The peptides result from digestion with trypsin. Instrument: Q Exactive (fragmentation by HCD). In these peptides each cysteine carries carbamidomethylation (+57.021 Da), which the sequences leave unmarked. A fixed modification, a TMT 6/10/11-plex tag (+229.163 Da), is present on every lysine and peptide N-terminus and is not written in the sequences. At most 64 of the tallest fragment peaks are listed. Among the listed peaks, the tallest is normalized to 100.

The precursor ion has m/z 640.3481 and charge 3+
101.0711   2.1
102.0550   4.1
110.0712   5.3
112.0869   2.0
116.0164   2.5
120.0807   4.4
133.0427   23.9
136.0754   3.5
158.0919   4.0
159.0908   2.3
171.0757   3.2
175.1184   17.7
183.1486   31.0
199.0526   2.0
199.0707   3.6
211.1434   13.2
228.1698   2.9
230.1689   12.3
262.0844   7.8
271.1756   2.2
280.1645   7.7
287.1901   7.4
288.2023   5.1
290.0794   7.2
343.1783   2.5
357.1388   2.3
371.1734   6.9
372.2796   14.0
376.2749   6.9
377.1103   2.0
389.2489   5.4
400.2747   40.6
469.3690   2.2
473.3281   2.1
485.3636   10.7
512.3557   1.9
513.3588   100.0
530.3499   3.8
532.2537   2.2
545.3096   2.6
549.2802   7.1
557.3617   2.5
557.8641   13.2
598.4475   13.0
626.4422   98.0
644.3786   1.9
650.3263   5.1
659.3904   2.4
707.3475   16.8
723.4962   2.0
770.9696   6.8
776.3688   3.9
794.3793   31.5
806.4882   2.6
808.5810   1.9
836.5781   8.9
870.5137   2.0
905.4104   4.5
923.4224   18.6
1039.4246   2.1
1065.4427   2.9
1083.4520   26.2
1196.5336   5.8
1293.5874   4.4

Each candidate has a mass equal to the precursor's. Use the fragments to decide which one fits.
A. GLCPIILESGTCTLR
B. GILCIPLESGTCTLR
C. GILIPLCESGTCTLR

C, GILIPLCESGTCTLR. Matched fragment ions of the b and y series: 10 for A, 11 for B and 17 for C.

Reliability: 99%
Fragment assignments: 102.0550 Imm-E | 112.0869 Imm-R-NH3 | 133.0427 Imm-C(cam) | 158.0919 y1-NH3+ | 175.1184 y1+ | 183.1486 int(IP-CO) | 211.1434 int(IP) | 230.1689 whole tag | 262.0844 int(TC) | 271.1756 y2-NH3+ | 287.1901 b1+ | 288.2023 y2+ | 290.0794 int(CE) | 371.1734 int(PLC) | 372.2796 a2+ | 377.1103 int(CES) | 389.2489 y3+ | 400.2747 b2+ | 485.3636 a3+ | 513.3588 b3+ | 532.2537 y4-NH3+ | 549.2802 y4+ | 598.4475 a4+ | 626.4422 b4+ | 650.3263 y5+ | 707.3475 y6+ | 723.4962 b5+ | 776.3688 y7-H2O+ | 794.3793 y7+ | 808.5810 a6+ | 836.5781 b6+ | 905.4104 y8-H2O+ | 923.4224 y8+ | 1065.4427 y9-H2O+ | 1083.4520 y9+ | 1196.5336 y10+ | 1293.5874 y11+